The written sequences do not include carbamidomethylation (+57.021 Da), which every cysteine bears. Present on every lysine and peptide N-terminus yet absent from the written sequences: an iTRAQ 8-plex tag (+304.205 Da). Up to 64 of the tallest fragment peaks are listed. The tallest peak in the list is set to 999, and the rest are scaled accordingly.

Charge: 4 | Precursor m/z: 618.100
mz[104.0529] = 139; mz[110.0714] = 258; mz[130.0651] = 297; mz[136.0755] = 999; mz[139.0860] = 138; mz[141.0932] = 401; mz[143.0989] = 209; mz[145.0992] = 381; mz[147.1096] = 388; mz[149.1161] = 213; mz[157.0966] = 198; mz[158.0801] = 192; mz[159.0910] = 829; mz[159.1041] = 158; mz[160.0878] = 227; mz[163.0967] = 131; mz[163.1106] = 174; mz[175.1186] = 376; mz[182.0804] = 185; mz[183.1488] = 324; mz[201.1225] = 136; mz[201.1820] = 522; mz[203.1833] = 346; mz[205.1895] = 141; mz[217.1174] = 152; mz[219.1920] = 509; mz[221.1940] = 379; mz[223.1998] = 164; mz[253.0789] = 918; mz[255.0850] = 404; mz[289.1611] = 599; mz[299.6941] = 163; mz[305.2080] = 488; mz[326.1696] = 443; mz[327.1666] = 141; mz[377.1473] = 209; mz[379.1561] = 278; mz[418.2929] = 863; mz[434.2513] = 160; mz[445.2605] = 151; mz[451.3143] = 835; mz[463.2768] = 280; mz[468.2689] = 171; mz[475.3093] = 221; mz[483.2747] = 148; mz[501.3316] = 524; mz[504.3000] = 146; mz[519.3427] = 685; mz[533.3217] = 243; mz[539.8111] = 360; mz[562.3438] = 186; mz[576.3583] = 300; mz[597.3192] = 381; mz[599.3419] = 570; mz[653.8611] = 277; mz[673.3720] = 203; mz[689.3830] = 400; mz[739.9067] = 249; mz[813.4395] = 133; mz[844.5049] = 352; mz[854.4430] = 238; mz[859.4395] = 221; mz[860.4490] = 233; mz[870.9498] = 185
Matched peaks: y1 175.1186, y2 289.1611, y6^2 539.8111, y7^2 597.3192, y8^2 653.8611, y9^2 689.3830, y10^2 739.9067, y11^2 813.4395, y12^2 870.9498, b1 418.2929, b2 519.3427, b5 844.5049, b2-H2O 501.3316, internal PLD 326.1696
Peptide: LTPLDFTAIDLEKDNR (very strong)
Mods: only the fixed ones
Matched intensity: 28%
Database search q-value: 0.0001
Neutral mass: 2468.371 Da
Order not fixed by the main ion series: P3-L4, L11-D14

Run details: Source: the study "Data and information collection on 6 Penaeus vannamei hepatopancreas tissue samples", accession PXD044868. Taxonomy: Penaeus vannamei. Recorded for this sample: material: hepatopancreas; treatment: white spot syndrome virus infection; time: 12 h post infection. Enzyme used for proteolysis: trypsin. MS instrument: Q Exactive HF.